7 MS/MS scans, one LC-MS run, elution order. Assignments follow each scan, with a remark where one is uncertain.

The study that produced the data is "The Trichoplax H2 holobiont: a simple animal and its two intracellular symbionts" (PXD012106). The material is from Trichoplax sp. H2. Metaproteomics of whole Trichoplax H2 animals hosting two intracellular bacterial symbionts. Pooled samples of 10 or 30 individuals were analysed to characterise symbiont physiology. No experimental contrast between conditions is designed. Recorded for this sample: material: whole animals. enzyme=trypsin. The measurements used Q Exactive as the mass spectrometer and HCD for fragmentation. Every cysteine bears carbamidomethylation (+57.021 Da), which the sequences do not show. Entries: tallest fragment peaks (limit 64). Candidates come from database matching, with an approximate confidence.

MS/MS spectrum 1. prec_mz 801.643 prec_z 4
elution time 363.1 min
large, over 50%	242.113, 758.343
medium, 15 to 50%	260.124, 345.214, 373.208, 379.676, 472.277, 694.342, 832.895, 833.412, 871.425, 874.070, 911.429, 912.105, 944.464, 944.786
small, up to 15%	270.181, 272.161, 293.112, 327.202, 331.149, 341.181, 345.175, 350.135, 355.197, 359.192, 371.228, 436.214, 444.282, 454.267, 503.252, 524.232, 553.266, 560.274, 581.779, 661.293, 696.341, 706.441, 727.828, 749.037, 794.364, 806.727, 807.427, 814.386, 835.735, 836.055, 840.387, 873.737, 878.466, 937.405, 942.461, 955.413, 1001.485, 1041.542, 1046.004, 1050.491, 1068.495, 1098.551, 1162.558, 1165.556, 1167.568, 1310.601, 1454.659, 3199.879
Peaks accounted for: [(524.232, "y4"), (661.293, "y5 +H"), (331.149, "y5^2"), (758.343, "y6 +P"), (379.676, "y6^2"), (871.425, "y7 +L"), (436.214, "y7^2"), (942.461, "y8 +A"), (553.266, "y9^2 +Y"), (1162.558, "y10 +G"), (581.779, "y10^2"), (1454.659, "y12 +YE"), (727.828, "y12^2"), (832.895, "y14^2 +PI"), (1001.485, "y17^2 +HTV"), (749.037, "y20^3 +GVS"), (873.737, "y24^3"), (911.429, "y25^3 +L"), (944.464, "y26^3 +V"), (260.124, "b3 +TTG"), (373.208, "b4 +I"), (472.277, "b5 +V"), (694.342, "y6-CH4SO"), (807.427, "y7-CH4SO"), (878.466, "y8-CH4SO"), (1098.551, "y10-CH4SO"), (242.113, "b3-H2O"), (355.197, "b4-H2O"), (454.267, "b5-H2O"), (345.214, "a4"), (444.282, "a5"), (270.181, "int. GIV"), (272.161, "int. TGI"), (293.112, "int. YE"), (350.135, "int. YEG"), (371.228, "int. TGIV"), (503.252, "int. PIYE"), (560.274, "int. PIYEG"), (874.070, "y24^3 isotope")]
Peptide matches:
#1 TTGIVLDSGDGVSHTVPIYEGYALPHAMM(ox)R, probability 0.55
#2 TTGIVLDSGDGVSHTVPIYEGYALPHAM(ox)MR, probability 0.45
Source protein: Actin (actin, Q7YTV5)
Position in protein: 149-178

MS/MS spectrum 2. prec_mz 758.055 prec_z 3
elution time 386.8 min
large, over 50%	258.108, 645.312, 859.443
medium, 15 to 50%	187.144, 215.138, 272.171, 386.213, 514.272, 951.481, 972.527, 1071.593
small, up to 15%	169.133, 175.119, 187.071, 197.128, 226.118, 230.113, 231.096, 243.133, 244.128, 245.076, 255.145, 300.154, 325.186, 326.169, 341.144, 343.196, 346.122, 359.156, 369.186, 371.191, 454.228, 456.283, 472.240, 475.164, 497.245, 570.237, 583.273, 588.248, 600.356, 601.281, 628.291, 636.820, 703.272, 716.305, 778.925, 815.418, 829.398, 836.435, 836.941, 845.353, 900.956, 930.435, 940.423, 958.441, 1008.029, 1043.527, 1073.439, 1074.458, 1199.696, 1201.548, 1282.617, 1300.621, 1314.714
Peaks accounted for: [(175.119, "y1 +R"), (272.171, "y2 +P"), (386.213, "y3 +N"), (514.272, "y4 +Q"), (645.312, "y5 +M"), (859.443, "y7 +TI"), (972.527, "y8 +I"), (1071.593, "y9 +V"), (1199.696, "y10 +K"), (1314.714, "y11 +D"), (778.925, "y13^2 +EI"), (836.435, "y14^2 +D"), (900.956, "y15^2 +E"), (951.481, "y16^2 +T"), (1008.029, "y17^2 +L"), (258.108, "b3 +AGE"), (371.191, "b4 +L"), (472.240, "b5 +T"), (601.281, "b6 +E"), (716.305, "b7 +D"), (845.353, "b8 +E"), (958.441, "b9 +I"), (1201.548, "b11 +DK"), (1300.621, "b12 +V"), (255.145, "y2-NH3"), (369.186, "y3-NH3"), (497.245, "y4-NH3"), (628.291, "y5-NH3"), (454.228, "b5-H2O"), (583.273, "b6-H2O"), (940.423, "b9-H2O"), (1282.617, "b12-H2O"), (230.113, "a3"), (343.196, "a4"), (930.435, "a9"), (187.071, "int. GE"), (187.144, "int. LT-CO"), (197.128, "int. LT-H2O"), (215.138, "int. LT"), (231.096, "int. TE"), (243.133, "int. EL"), (244.128, "int. DK"), (245.076, "int. ED"), (300.154, "int. GEL"), (346.122, "int. TED"), (456.283, "int. IDKV"), (475.164, "int. TEDE"), (836.941, "y14^2 isotope")]
Peptide matches:
#1 AGELTEDEIDKVITIMQNPR, probability 0.99
Source protein: Small ribosomal subunit protein uS13 (TRIADDRAFT_35456, B3RN79)
Position in protein: 57-76

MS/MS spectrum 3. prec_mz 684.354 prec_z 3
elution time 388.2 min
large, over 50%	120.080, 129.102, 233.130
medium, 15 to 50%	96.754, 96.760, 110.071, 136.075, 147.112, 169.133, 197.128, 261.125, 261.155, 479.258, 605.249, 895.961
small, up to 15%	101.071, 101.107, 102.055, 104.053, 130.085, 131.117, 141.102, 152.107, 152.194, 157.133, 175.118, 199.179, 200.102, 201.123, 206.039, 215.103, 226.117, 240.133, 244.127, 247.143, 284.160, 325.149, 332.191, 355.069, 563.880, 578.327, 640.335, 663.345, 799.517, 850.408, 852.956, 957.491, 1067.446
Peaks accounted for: [(147.112, "y1 +K"), (261.155, "y2 +N"), (332.191, "y3 +A"), (479.258, "y4 +F"), (240.133, "y4^2"), (578.327, "y5 +V"), (261.125, "b2 +M(ox)L"), (129.102, "y1-H2O"), (130.085, "y1-NH3"), (244.127, "y2-NH3"), (197.128, "b2-CH4SO"), (284.160, "b3-CH4SO"), (233.130, "a2"), (201.123, "int. LS"), (247.143, "int. VF"), (101.107, "immonium K"), (102.055, "immonium E"), (104.053, "immonium M"), (120.080, "immonium F")]
Peptide matches:
#1 M(ox)LSEDELRDAALLVFANK, probability 0.90
Source protein: ADP-ribosylation factor (TRIADDRAFT_63238, B3RQZ1)
Position in protein: 110-127

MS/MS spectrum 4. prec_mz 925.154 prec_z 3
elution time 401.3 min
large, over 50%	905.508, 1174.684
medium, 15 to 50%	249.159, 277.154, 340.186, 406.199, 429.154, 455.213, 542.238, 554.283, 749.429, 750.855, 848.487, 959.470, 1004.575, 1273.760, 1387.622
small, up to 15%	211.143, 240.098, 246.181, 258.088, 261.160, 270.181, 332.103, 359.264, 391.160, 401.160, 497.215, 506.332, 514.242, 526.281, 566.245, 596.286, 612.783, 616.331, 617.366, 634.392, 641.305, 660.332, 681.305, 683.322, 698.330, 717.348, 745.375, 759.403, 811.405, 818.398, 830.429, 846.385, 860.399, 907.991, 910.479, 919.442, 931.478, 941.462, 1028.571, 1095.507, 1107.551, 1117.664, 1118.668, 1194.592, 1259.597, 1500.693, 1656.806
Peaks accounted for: [(246.181, "y2 +VK"), (359.264, "y3 +L"), (506.332, "y4 +F"), (634.392, "y5 +Q"), (749.429, "y6 +D"), (848.487, "y7 +V"), (905.508, "y8 +G"), (1004.575, "y9 +V"), (1117.664, "y10 +L"), (1174.684, "y11 +G"), (1273.760, "y12 +V"), (907.991, "y17^2"), (277.154, "b2 +YI"), (406.199, "b3 +E"), (616.331, "b5 +PI"), (745.375, "b6 +E"), (860.399, "b7 +D"), (959.470, "b8 +V"), (1387.622, "b12"), (1500.693, "b13 +I"), (1656.806, "b15 +VG"), (617.366, "y5-NH3"), (941.462, "b8-H2O"), (249.159, "a2"), (931.478, "a8"), (211.143, "int. PI"), (258.088, "int. PC"), (261.160, "int. FL"), (270.181, "int. IVG"), (332.103, "int. CGN"), (340.186, "int. IEP"), (391.160, "int. DQF"), (429.154, "int. PCGN"), (455.213, "int. PIED"), (542.238, "int. PCGNI"), (554.283, "int. PIEDV"), (641.305, "int. PCGNIV"), (1118.668, "y10 isotope")]
Peptide matches:
#1 YIEPIEDVPCGNIVGLVGVDQFLVK, probability 0.99
Source protein: Tr-type G domain-containing protein (TRIADDRAFT_37398, B3RSP1)
Position in protein: 427-451

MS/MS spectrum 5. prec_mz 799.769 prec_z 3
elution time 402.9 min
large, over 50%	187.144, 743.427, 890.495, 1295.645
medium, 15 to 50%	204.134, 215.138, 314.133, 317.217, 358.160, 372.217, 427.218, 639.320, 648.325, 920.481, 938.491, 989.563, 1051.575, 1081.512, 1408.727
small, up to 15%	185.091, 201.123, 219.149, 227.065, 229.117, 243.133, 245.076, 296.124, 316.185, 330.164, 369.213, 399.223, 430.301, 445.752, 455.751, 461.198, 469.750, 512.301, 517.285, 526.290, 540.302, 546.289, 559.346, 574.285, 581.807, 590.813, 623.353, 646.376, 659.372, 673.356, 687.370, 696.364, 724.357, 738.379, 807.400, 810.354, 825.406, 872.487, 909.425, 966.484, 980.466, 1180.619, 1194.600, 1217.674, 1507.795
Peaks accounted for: [(204.134, "y2 +GK"), (317.217, "y3 +I"), (430.301, "y4 +I"), (559.346, "y5 +E"), (646.376, "y6 +S"), (743.427, "y7 +P"), (372.217, "y7^2"), (890.495, "y8 +F"), (445.752, "y8^2"), (989.563, "y9 +V"), (1217.674, "y11 +DL"), (215.138, "b2 +TL"), (316.185, "b3 +T"), (623.353, "b6 +AVH"), (738.379, "b7 +D"), (825.406, "b8 +S"), (938.491, "b9 +I"), (469.750, "b9^2"), (1051.575, "b10 +L"), (526.290, "b10^2"), (1180.619, "b11 +E"), (590.813, "b11^2"), (1295.645, "b12 +D"), (648.325, "b12^2"), (1408.727, "b13 +L"), (1507.795, "b14 +V"), (872.487, "y8-H2O"), (369.213, "b4-H2O"), (807.400, "b8-H2O"), (920.481, "b9-H2O"), (517.285, "b10-H2O^2"), (581.807, "b11-H2O^2"), (639.320, "b12-H2O^2"), (187.144, "a2"), (185.091, "int. PS"), (201.123, "int. SI"), (227.065, "int. ED-H2O"), (229.117, "int. DL"), (243.133, "int. LE"), (245.076, "int. ED"), (296.124, "int. PSE-H2O"), (314.133, "int. PSE"), (330.164, "int. SEI"), (358.160, "int. LED"), (427.218, "int. PSEI"), (461.198, "int. FPSE"), (540.302, "int. PSEII")]
Peptide matches:
#1 TLTAVHDSILEDLVFPSEIIGK, probability 0.99
Source protein: 40S ribosomal protein S7 (TRIADDRAFT_63335, B3S2P5)
Position in protein: 119-140

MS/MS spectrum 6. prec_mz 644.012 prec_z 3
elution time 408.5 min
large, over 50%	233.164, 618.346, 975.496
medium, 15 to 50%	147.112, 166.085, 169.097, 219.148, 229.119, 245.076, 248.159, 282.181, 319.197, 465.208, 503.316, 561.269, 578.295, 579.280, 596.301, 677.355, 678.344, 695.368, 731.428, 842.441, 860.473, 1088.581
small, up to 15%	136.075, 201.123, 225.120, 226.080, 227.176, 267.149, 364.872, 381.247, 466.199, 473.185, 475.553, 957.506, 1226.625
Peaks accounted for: [(147.112, "y1 +K"), (248.159, "y2 +T"), (319.197, "y3 +A"), (503.316, "y5 +AI"), (618.346, "y6 +D"), (731.428, "y7 +I"), (860.473, "y8 +E"), (975.496, "y9 +D"), (1088.581, "y10 +I"), (596.301, "b6"), (695.368, "b7 +V"), (842.441, "b8 +F"), (226.080, "b2-H2O"), (465.208, "b5-H2O"), (578.295, "b6-H2O"), (579.280, "b6-NH3"), (677.355, "b7-H2O"), (678.344, "b7-NH3"), (169.097, "int. AP"), (201.123, "int. ID-CO"), (229.119, "int. ID"), (245.076, "int. DE"), (282.181, "int. PAI"), (381.247, "int. PAIV"), (473.185, "int. DEID")]
Peptide matches:
#1 ENAPAIVFIDEIDAIATK, probability 0.99
Source protein: AAA+ ATPase domain-containing protein (TRIADDRAFT_50249, B3RW83)
Position in protein: 230-247

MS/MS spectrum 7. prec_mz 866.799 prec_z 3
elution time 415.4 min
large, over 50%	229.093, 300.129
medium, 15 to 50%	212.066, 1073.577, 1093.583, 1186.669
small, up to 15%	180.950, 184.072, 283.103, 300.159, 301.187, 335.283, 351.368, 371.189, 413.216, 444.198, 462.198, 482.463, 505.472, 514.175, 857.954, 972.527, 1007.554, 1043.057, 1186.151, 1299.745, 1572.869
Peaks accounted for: [(301.187, "y3 +GPK"), (1073.577, "y10"), (1186.669, "y11 +L"), (1299.745, "y12 +I"), (1572.869, "y14 +CL"), (1007.554, "y19^2"), (1043.057, "y20^2 +A"), (1093.583, "y21^2 +T"), (229.093, "b2 +NN"), (300.129, "b3 +A"), (413.216, "b4 +I"), (212.066, "b2-NH3"), (283.103, "b3-NH3")]
Peptide matches:
#1 NNAITAAVEAACLILSVDETIKGPK, probability 0.90
Source protein: T-complex protein 1 subunit eta (TRIADDRAFT_51102, B3SBX6)
Position in protein: 504-528